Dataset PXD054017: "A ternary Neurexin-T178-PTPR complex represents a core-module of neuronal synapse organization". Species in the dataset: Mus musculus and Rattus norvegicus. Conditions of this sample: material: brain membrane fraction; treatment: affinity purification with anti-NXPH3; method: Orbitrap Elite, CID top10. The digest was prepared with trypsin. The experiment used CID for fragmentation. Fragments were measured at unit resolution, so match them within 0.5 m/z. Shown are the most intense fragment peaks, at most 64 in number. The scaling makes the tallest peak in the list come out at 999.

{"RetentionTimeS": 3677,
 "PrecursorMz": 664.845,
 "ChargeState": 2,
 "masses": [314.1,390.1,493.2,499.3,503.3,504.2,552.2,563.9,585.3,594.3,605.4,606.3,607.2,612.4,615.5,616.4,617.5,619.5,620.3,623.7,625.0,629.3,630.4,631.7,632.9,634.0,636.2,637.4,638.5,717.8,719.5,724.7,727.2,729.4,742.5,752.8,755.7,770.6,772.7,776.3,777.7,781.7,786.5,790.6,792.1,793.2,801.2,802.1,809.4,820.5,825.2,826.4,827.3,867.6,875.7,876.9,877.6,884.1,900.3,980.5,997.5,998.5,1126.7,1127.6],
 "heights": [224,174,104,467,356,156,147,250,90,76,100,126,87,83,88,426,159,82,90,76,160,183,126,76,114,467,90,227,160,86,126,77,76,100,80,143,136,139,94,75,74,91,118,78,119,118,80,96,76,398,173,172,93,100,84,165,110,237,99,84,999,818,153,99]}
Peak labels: 997.5 -> y9; 499.3 -> y9²⁺; 616.4 -> y5; 503.3 -> y4; 563.9 -> y10²⁺; 314.1 -> b3-H2O; 390.1 -> y3; 617.5 -> y5+i; 504.2 -> y4+i; 1126.7 -> y10; 786.5 -> y7; 729.4 -> y6; 1127.6 -> y10+i; 980.5 -> y9-NH3; 809.4 -> b8-NH3
Call: TTEPNGLILFSH (99%)
Mods: none
Calculated mass: 1327.6772 Da
Share of listed intensity explained: 36%
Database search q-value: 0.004
Observed mass: 1327.675 Da
Termini: one end was not made by the enzyme
Order taken from the database: P4-N5, F10-H12